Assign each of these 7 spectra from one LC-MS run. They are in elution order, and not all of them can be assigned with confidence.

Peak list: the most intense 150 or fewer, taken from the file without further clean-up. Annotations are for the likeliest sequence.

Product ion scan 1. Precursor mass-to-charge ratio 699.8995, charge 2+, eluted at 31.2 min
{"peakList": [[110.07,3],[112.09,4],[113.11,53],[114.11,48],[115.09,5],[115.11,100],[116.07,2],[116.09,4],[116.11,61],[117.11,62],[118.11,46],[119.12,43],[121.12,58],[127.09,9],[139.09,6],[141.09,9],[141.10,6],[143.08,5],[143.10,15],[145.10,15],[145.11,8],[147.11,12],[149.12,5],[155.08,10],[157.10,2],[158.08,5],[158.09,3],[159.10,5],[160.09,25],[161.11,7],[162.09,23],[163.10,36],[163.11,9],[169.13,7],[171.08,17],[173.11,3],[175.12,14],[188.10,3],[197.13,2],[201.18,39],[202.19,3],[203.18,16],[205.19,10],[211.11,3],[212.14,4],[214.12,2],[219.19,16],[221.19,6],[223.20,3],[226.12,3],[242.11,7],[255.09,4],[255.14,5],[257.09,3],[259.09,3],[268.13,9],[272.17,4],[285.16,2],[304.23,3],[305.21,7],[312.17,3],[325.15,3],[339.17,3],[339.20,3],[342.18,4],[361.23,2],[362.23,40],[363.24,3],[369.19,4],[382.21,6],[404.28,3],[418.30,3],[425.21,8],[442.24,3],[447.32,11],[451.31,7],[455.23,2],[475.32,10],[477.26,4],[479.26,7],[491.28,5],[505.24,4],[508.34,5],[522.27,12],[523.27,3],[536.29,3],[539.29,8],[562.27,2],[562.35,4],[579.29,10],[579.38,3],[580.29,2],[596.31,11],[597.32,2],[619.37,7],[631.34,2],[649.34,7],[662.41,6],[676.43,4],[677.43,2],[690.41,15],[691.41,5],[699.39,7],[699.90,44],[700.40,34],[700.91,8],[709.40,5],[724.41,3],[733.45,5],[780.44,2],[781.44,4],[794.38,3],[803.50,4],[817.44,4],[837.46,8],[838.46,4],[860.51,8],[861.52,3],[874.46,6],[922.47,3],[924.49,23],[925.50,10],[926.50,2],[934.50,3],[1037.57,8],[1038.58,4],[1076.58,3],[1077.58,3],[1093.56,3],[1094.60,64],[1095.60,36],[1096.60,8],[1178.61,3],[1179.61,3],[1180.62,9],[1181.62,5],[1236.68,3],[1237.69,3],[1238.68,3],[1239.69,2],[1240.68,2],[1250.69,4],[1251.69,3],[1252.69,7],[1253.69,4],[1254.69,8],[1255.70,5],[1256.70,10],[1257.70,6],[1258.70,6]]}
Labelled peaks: 115.11: reporter ion; 117.11: reporter ion; 116.11: reporter ion; 121.12: reporter ion; 113.11: reporter ion; 114.11: reporter ion; 118.11: reporter ion; 699.90: parent++; 119.12: reporter ion; 362.23: b1+; 700.40: parent++ isotope; 924.49: y10+; 690.41: b5+; 175.12: y1+; 522.27: y5-NH3+; 596.31: y6+; 447.32: a2+; 579.29: y6-NH3+; 925.50: y10+ isotope; 475.32: b2+; 268.13: internal GPP[+15.9949]; 837.46: y9+; 539.29: y5+; 700.91: parent++ 2nd isotope; 425.21: y4-NH3+; 860.51: b7+; 1037.57: y11+; 619.37: b4+; 382.21: y8-NH3++; 662.41: a5+; 691.41: b5+ isotope; 709.40: y7+; 255.14: y2-NH3+; 562.35: b3+; 838.46: y9+ isotope; 803.50: b6+; 1038.58: y11+ isotope; 112.09: immonium R-NH3; 272.17: y2+; 339.20: internal AIGP; 363.24: b1+ isotope; 442.24: y4+; 861.52: b7+ isotope; 523.27: y5-NH3+ isotope; 158.09: y1-NH3+; 325.15: internal GPP[+15.9949]G; 312.17: y3-NH3+; 580.29: y6-NH3+ isotope; 597.32: y6+ isotope; 780.44: y8+; 926.50: y10+ 2nd isotope
Peptide call: [+304.2054]-GISGAIGPP[+15.9949]GPR
Estimated confidence: leaning, 75%

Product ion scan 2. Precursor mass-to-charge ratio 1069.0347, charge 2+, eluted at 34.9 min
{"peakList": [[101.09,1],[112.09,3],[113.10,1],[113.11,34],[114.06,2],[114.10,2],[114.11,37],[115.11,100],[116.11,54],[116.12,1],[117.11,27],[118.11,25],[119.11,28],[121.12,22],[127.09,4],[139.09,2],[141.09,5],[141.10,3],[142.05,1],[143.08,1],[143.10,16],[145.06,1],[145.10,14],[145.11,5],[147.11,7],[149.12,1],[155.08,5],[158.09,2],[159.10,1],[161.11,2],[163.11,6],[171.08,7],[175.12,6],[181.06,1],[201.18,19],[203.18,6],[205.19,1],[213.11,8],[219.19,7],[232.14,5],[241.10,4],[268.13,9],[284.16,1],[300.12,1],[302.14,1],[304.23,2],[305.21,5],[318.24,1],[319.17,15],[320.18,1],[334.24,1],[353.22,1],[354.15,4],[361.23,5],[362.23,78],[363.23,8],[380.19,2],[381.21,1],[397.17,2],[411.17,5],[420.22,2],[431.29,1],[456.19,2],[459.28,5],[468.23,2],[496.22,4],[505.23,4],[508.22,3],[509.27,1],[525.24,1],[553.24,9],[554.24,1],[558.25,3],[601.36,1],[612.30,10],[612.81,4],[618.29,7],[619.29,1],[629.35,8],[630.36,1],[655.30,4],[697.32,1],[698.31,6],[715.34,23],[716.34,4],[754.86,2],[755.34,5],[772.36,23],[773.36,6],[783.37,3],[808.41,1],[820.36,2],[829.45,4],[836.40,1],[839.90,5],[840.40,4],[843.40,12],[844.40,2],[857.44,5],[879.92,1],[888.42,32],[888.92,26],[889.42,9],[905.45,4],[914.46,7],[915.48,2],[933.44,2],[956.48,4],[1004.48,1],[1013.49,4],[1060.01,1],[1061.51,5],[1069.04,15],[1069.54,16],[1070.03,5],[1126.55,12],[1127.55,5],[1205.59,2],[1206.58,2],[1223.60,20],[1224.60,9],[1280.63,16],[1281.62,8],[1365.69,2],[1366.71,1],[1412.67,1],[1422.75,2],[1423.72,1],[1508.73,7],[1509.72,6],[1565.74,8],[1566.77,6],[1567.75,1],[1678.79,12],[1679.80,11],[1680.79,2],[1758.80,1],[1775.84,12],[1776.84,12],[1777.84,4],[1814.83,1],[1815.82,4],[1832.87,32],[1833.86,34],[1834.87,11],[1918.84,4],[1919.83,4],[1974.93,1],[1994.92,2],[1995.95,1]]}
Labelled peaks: 115.11: reporter ion; 362.23: b1+; 116.11: reporter ion; 114.11: reporter ion; 113.11: reporter ion; 888.42: y19++; 119.11: reporter ion; 117.11: reporter ion; 888.92: y19++ isotope; 118.11: reporter ion; 772.36: y8+; 715.34: y7+; 121.12: reporter ion; 1223.60: y13+; 1069.54: parent++ isotope; 1280.63: y14+; 1069.04: parent++; 319.17: y3+; 843.40: y9+; 1126.55: y12+; 1678.79: y18+; 1775.84: y19+; 1776.84: y19+ isotope; 1679.80: y18+ isotope; 612.30: y13++; 889.42: y19++ 2nd isotope; 1224.60: y13+ isotope; 268.13: internal PP[+15.9949]G; 553.24: internal PP[+15.9949]GPMG; 629.35: b4+; 1565.74: y17+; 363.23: b1+ isotope; 914.46: b7+; 618.29: y6+; 171.08: internal P[+15.9949]G; 1508.73: y16+; 773.36: y8+ isotope; 698.31: y7-NH3+; 175.12: y1+; 155.08: internal GP; 857.44: b6+; 459.28: b2+; 755.34: y8-NH3+; 1127.55: y12+ isotope; 839.90: y18++; 232.14: y2+; 1013.49: y11+; 612.81: y13++ isotope; 829.45: a6+; 716.34: y7+ isotope; 840.40: y18++ isotope; 496.22: internal PP[+15.9949]GPM; 505.23: y5+; 956.48: y10+; 127.09: internal GP-CO; 1777.84: y19+ 2nd isotope; 112.09: immonium R-NH3; 783.37: y17++; 1422.75: b13+; 844.40: y9+ isotope; 456.19: internal P[+15.9949]GPMG; 754.86: y16++; 1365.69: b12+; 397.17: internal PP[+15.9949]GE; 114.10: reporter ion; 1205.59: y13-H2O+; 1680.79: y18+ 2nd isotope; 158.09: y1-NH3+; 1206.58: y13-H2O+ isotope; 509.27: internal PP[+15.9949]GLAG; 1758.80: y19-NH3+; 697.32: y7-H2O+; 116.12: reporter ion; 554.24: internal PP[+15.9949]GPMG isotope; 381.21: internal PP[+15.9949]GL; 879.92: y19-NH3++; 619.29: y6+ isotope; 601.36: a4+; 143.08: internal P[+15.9949]G-CO; 1060.01: parent-H2O++; 302.14: y3-NH3+; 284.16: internal P[+15.9949]GL; 334.24: a1+; 145.06: internal SG; 431.29: a2+; 320.18: y3+ isotope; 300.12: internal P[+15.9949]GE; 630.36: b4+ isotope
Peptide call: [+304.2054]-GPP[+15.9949]GPMGPP[+15.9949]GLAGPP[+15.9949]GESGR
Estimated confidence: fairly confident, 90%
PTMs: an iTRAQ 8-plex tag on the N-terminus, oxidation on P3, oxidation on P9 and oxidation on P15; Theoretical neutral mass: 2136.0577 Da

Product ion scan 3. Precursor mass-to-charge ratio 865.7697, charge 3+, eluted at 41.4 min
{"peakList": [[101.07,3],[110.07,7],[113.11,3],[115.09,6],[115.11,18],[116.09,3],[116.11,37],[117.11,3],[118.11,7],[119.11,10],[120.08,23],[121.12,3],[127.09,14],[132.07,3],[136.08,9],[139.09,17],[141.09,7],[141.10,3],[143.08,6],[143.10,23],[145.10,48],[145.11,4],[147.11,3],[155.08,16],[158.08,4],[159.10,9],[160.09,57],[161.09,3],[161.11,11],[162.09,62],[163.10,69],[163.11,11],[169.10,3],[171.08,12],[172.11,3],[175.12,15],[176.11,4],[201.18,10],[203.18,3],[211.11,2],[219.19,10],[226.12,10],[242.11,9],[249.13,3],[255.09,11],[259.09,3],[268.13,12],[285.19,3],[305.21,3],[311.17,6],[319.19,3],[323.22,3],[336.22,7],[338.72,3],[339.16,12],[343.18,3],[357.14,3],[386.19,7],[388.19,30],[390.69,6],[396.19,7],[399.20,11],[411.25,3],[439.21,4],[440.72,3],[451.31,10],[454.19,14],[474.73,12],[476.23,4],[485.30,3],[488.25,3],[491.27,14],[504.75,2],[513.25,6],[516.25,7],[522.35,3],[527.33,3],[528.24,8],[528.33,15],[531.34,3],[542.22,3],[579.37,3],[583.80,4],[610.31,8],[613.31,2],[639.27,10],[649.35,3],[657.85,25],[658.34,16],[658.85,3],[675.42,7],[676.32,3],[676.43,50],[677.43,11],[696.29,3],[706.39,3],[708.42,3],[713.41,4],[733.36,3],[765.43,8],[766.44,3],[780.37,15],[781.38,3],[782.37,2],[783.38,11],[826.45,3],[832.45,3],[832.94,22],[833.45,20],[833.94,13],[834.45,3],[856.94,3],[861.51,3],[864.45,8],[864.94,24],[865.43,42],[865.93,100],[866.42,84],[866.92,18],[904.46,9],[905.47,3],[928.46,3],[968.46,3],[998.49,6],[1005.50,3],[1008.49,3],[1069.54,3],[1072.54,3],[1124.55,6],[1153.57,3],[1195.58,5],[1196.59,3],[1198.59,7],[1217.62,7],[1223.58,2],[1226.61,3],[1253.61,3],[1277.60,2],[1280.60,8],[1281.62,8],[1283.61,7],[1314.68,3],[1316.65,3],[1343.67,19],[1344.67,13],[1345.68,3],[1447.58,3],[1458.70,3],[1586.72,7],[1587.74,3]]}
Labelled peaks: 116.11: reporter ion; 115.11: reporter ion; 175.12: y1+; 491.27: b2+; 119.11: reporter ion; 1280.60: y13+; 118.11: reporter ion; 513.25: y10++; 583.80: b10++; 113.11: reporter ion; 121.12: reporter ion; 101.07: immonium Q; 117.11: reporter ion
Peptide call: [+304.2054]-GEPGPGGRPGFPGTPGMQGPPGER selected as M+2
Estimated confidence: tentative, 40%

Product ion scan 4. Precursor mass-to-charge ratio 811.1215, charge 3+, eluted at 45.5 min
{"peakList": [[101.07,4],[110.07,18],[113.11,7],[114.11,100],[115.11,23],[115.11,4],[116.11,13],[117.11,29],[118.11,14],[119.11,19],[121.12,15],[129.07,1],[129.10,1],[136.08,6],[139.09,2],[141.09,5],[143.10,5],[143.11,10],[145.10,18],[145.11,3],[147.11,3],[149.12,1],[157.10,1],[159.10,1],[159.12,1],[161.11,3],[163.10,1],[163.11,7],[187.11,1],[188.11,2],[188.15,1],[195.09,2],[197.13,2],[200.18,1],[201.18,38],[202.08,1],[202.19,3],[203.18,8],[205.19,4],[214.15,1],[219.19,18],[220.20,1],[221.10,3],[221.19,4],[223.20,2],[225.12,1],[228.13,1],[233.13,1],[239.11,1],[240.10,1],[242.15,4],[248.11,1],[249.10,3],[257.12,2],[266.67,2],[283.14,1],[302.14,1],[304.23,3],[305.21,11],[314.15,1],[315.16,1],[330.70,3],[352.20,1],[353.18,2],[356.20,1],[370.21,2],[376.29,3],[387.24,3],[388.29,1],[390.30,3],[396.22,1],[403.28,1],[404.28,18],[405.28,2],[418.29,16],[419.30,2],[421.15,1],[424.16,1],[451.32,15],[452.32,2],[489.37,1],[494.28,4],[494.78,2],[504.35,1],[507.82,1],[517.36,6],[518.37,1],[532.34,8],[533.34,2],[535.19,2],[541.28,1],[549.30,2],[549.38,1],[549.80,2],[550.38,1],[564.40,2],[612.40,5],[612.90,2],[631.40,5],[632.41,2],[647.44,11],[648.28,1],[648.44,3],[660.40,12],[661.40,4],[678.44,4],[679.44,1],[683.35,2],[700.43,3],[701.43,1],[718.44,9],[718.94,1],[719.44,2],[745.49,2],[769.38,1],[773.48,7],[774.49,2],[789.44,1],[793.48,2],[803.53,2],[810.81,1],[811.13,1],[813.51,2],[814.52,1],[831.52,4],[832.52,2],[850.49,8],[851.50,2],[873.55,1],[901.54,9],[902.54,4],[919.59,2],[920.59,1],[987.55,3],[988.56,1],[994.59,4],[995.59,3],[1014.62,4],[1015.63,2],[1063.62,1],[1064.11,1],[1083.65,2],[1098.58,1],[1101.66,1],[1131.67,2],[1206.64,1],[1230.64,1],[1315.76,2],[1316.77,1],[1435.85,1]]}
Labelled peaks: 114.11: reporter ion; 117.11: reporter ion; 115.11: reporter ion; 119.11: reporter ion; 110.07: immonium H; 404.28: b1+; 451.32: y1+; 121.12: reporter ion; 118.11: reporter ion; 116.11: reporter ion; 660.40: b3+; 305.21: intact tag; 901.54: b5+; 850.49: y5+; 532.34: b2+; 113.11: reporter ion; 773.48: b4+; 678.44: y3+; 902.54: b5+ isotope; 101.07: immonium Q; 494.28: y6++; 661.40: b3+ isotope; 115.11: reporter ion; 1014.62: b6+; 376.29: a1+; 987.55: y6+; 851.50: y5+ isotope; 452.32: y1+ isotope; 405.28: b1+ isotope; 774.49: b4+ isotope; 564.40: y2+; 370.21: internal QQL; 549.80: y7-NH3++; 1015.63: b6+ isotope; 1083.65: b7-H2O+; 1315.76: b9+; 494.78: y6++ isotope; 533.34: b2+ isotope; 793.48: y4+; 745.49: a4+; 1316.77: b9+ isotope; 1098.58: y7-NH3+; 504.35: a2+; 679.44: y3+ isotope; 1230.64: y8+; 873.55: a5+; 302.14: internal SVD; 1101.66: b7+; 988.56: y6+ isotope
Peptide call: [+304.2054]-VQQLQISVDQHGDNLK[+304.2054] selected as M+1
Estimated confidence: confident, 99%
PTMs: an iTRAQ 8-plex tag on the N-terminus and an iTRAQ 8-plex tag on K16; Theoretical neutral mass: 2429.3488 Da

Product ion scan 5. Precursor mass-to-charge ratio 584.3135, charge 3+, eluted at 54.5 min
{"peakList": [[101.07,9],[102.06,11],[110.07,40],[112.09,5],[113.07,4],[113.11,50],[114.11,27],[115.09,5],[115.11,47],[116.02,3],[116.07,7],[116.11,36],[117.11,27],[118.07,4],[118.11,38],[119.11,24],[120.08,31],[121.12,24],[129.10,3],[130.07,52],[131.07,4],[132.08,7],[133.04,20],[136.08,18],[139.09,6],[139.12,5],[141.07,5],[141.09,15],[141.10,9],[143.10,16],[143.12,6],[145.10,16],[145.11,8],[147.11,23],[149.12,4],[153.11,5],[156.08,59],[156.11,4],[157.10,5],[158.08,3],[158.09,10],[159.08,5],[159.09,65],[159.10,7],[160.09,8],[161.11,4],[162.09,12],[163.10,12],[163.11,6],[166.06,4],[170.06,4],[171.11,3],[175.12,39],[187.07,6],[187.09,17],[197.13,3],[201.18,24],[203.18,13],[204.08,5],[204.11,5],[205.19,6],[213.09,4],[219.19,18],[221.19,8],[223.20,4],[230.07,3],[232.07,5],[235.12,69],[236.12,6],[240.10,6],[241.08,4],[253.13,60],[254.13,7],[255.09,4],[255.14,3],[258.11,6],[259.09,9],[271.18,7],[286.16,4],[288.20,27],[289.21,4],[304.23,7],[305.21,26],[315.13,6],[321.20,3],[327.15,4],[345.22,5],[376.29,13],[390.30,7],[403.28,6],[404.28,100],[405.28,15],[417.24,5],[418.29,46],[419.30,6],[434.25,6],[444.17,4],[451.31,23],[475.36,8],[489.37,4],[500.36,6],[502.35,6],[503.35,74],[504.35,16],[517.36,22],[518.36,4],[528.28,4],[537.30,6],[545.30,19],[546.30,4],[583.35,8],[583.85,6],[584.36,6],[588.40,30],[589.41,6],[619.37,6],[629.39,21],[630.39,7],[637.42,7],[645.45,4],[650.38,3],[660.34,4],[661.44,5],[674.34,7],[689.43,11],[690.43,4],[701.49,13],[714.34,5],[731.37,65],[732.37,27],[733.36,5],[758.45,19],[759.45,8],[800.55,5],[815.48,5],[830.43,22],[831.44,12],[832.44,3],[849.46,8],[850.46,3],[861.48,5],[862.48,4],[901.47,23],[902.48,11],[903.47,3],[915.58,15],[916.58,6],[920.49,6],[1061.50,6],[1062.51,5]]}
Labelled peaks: 404.28: b1+; 503.35: b2+; 731.37: y6+; 159.09: immonium W; 113.11: reporter ion; 115.11: reporter ion; 175.12: y1+; 118.11: reporter ion; 116.11: reporter ion; 114.11: reporter ion; 117.11: reporter ion; 288.20: y2+; 732.37: y6+ isotope; 121.12: reporter ion; 119.11: reporter ion; 901.47: y8+; 830.43: y7+; 133.04: immonium C(cam); 545.30: y4+; 504.35: b2+ isotope; 405.28: b1+ isotope; 376.29: a1+; 831.44: y7+ isotope; 902.48: y8+ isotope; 689.43: b3+; 102.06: immonium E; 158.09: y1-NH3+; 101.07: immonium Q; 475.36: a2+; 849.46: b4+; 271.18: y2-NH3+; 674.34: y5+; 920.49: b5+; 1061.50: y9+; 315.13: internal GEQ; 661.44: a3+; 417.24: y3+; 733.36: y6+ 2nd isotope; 112.09: immonium R-NH3; 714.34: y6-NH3+; 1062.51: y9+ isotope; 690.43: b3+ isotope; 289.21: y2+ isotope; 444.17: internal GEQE; 528.28: y4-NH3+; 832.44: y7+ 2nd isotope; 903.47: y8+ 2nd isotope; 850.46: b4+ isotope
Peptide call: [+304.2054]-VVWC[+57.0215]AVGEQELR selected as M+1
Estimated confidence: confident, 99%
PTMs: an iTRAQ 8-plex tag on the N-terminus and carbamidomethylation on C4; Theoretical neutral mass: 1748.9186 Da

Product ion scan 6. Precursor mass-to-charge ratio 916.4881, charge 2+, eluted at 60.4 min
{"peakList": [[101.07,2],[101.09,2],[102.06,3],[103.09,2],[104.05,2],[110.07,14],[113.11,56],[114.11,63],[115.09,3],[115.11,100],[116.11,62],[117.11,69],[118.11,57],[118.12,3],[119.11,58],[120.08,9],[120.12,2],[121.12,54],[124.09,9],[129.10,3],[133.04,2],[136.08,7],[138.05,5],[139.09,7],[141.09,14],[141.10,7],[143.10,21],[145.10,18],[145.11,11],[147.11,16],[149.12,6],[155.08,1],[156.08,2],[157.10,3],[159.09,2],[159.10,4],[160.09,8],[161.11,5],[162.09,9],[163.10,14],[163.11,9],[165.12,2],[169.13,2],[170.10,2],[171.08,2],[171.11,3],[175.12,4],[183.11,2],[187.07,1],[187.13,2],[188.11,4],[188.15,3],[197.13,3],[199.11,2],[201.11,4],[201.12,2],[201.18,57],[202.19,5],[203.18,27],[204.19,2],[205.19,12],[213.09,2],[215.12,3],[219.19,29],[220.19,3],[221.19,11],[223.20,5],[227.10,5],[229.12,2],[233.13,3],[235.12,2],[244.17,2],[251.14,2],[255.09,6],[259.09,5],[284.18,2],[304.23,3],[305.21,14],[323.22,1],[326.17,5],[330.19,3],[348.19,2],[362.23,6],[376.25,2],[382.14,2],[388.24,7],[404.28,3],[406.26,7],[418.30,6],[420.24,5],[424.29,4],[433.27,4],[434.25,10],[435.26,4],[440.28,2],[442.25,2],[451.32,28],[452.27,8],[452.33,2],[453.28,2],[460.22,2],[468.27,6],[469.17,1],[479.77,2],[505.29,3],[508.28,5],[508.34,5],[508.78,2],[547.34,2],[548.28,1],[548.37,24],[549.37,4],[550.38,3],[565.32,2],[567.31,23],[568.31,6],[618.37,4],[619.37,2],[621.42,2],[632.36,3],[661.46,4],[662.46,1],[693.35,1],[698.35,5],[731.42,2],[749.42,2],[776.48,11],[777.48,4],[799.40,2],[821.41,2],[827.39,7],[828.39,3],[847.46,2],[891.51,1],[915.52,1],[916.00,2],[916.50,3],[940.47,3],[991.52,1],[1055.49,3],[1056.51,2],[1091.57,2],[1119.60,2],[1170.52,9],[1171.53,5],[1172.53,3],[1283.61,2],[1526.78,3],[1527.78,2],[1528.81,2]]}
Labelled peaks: 115.11: reporter ion; 117.11: reporter ion; 114.11: reporter ion; 116.11: reporter ion; 119.11: reporter ion; 118.11: reporter ion; 113.11: reporter ion; 121.12: reporter ion; 451.32: y1+; 548.37: y2+; 567.31: b2+; 305.21: intact tag; 776.48: y4+; 1170.52: b7+; 827.39: b4+; 568.31: b2+ isotope; 1171.53: b7+ isotope; 698.35: b3+; 549.37: y2+ isotope; 661.46: y3+; 777.48: y4+ isotope; 424.29: a1+; 102.06: immonium E; 1055.49: b6+; 828.39: b4+ isotope; 1172.53: b7+ 2nd isotope; 118.12: reporter ion; 940.47: b5+; 1283.61: b8+; 120.12: reporter ion; 104.05: immonium M; 891.51: y5+; 662.46: y3+ isotope
Peptide call: [+304.2054]-FDMELDDLPK[+304.2054] selected as M+1
Estimated confidence: confident, 99%
PTMs: an iTRAQ 8-plex tag on the N-terminus and an iTRAQ 8-plex tag on K10; Theoretical neutral mass: 1829.9695 Da

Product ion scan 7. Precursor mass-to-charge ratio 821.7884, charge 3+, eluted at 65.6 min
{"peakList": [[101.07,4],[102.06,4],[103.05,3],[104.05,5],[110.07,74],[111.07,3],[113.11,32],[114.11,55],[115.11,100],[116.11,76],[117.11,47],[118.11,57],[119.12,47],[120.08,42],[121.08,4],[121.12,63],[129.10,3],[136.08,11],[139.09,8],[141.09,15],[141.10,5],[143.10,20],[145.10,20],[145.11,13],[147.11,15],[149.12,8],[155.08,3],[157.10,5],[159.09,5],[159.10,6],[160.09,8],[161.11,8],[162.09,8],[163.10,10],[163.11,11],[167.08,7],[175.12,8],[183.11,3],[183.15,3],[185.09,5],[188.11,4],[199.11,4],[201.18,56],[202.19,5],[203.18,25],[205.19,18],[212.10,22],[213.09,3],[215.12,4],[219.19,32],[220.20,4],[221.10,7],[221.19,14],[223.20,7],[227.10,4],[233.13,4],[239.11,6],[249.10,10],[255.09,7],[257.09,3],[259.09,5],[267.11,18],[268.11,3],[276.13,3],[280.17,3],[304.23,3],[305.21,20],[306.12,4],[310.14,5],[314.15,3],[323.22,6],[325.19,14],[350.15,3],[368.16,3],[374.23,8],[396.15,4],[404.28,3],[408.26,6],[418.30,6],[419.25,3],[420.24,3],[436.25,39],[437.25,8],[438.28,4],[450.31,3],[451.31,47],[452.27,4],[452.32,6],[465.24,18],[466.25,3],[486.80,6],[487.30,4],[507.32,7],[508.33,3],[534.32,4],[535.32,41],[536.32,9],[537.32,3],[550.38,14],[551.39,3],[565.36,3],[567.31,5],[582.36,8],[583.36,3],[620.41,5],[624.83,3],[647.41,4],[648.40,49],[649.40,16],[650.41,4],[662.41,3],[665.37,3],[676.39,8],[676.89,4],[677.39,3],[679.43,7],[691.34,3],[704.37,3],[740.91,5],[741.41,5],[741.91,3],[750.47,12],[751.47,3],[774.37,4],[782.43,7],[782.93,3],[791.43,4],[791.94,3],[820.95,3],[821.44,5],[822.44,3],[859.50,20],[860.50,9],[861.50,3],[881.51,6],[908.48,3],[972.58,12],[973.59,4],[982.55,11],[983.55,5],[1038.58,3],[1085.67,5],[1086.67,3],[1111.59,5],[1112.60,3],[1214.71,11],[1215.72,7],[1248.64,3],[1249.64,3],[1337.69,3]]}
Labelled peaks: 115.11: reporter ion; 116.11: reporter ion; 110.07: immonium H; 121.12: reporter ion; 118.11: reporter ion; 114.11: reporter ion; 648.40: b3+; 451.31: y1+; 117.11: reporter ion; 119.12: reporter ion; 535.32: b2+; 436.25: b1+; 113.11: reporter ion; 859.50: b5+; 649.40: b3+ isotope; 550.38: y2+; 325.19: internal LPN; 972.58: b6+; 750.47: y4+; 982.55: y6+; 1214.71: b8+; 860.50: b5+ isotope; 536.32: b2+ isotope; 676.39: b9++; 437.25: b1+ isotope; 507.32: a2+; 1215.72: b8+ isotope; 782.43: b11-H2O++; 679.43: y3+; 408.26: a1+; 881.51: y5+; 452.32: y1+ isotope; 741.41: b10++ isotope; 740.91: b10++; 1085.67: b7+; 104.05: immonium M; 1111.59: y7+; 983.55: y6+ isotope; 567.31: internal PNLLE; 620.41: a3+; 973.59: b6+ isotope; 396.15: internal EHE; 791.43: b11++; 650.41: b3+ 2nd isotope; 676.89: b9++ isotope; 102.06: immonium E; 704.37: internal PNLLEH; 111.07: immonium H isotope; 1086.67: b7+ isotope; 662.41: y3-NH3+; 508.33: a2+ isotope; 368.16: internal HET; 551.39: y2+ isotope; 751.47: y4+ isotope; 350.15: internal HET-H2O; 741.91: b10++ 2nd isotope; 791.94: b11++ isotope; 624.83: y8++; 1249.64: y8+ isotope; 537.32: b2+ 2nd isotope; 1248.64: y8+; 782.93: b11-H2O++ isotope; 677.39: b9++ 2nd isotope
Peptide call: [+304.2054]-MVLPNLLEHETMAEVK[+304.2054] selected as M+1
Estimated confidence: confident, 99%
PTMs: an iTRAQ 8-plex tag on the N-terminus and an iTRAQ 8-plex tag on K16; Theoretical neutral mass: 2461.3534 Da

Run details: The sample analysed here came from Homo sapiens. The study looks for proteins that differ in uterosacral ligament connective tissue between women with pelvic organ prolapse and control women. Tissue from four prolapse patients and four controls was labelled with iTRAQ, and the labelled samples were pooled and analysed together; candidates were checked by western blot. The sample: material: uterosacral ligament connective tissue. Digest: trypsin. Acquisition instrument: Q Exactive.